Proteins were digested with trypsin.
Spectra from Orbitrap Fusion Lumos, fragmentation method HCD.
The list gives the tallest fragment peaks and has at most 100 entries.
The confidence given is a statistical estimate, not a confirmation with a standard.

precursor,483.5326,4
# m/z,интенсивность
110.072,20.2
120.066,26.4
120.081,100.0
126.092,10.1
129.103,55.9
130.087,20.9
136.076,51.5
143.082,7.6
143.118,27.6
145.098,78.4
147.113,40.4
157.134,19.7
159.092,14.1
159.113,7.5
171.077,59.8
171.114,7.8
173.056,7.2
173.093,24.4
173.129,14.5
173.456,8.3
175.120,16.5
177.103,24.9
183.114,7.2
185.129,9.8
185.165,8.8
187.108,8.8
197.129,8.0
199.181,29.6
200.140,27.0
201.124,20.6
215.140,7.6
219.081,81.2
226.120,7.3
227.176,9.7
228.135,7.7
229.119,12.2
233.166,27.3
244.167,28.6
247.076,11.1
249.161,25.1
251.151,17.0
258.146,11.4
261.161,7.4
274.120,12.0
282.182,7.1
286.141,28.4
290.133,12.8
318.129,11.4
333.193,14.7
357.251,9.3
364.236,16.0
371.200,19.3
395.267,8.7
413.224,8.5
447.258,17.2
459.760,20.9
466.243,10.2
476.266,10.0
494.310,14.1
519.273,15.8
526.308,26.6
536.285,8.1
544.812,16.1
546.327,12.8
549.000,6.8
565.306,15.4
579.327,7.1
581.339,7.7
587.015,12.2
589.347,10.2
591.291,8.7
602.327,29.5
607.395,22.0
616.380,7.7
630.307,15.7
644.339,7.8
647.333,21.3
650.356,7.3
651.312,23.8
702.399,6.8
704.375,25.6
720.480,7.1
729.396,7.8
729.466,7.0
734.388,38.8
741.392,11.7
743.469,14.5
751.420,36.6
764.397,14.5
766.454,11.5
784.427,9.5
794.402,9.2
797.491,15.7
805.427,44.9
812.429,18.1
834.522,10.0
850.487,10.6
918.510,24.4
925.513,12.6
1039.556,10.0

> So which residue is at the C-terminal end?
Residue: lysine (K).

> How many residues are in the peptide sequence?
Peptide length = 17 residues.

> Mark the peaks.
a_2 145.10, y_1-H2O 129.10, y_1 147.11, y_2 244.17, b_2 173.09, y_5 607.40, y_1-NH3 130.09, H immonium 110.07, y_4 494.31, y_15+++ 587.02, y_13++ 766.45, y_7 834.52, y_3 357.25, y_6 720.48, y_14+++ 549.00

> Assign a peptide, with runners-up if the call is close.
TANLLREEGLNIIHLPK
Confidence: confident, 99%

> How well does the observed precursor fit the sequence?
Calculated m/z 483.5323 implies an error of +0.7 ppm.

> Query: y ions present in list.
y1, y2, y3, y4, y5, y6, y7, y13, y14 and y15.